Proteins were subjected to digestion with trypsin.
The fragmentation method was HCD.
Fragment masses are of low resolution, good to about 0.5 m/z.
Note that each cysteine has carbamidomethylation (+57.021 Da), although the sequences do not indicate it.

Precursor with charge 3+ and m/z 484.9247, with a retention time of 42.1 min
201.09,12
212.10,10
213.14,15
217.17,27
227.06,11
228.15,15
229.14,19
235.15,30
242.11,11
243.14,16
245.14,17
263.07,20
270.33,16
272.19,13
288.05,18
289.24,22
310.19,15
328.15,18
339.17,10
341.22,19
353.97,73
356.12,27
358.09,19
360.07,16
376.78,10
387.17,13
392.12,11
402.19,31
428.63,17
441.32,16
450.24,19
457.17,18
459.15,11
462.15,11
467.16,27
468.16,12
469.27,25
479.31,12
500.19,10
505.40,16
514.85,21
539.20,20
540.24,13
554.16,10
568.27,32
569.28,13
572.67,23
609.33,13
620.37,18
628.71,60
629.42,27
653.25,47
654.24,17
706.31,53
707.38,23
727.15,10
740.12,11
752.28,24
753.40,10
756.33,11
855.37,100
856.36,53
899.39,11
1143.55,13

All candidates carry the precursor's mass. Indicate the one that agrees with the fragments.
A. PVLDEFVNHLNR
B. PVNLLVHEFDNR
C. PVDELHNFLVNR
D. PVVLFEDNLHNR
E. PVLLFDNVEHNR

PVLDEFVNHLNR, labeled A.

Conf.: 99%
Ion assignments:
402.19  y3
539.20  y4
653.25  y5
752.28  y6
376.78  y6^2
899.39  y7
450.24  y7^2
514.85  y8^2
1143.55  y9
572.67  y9^2
628.71  y10^2
310.19  b3
554.16  b5
654.24  y5 isotope
753.40  y6 isotope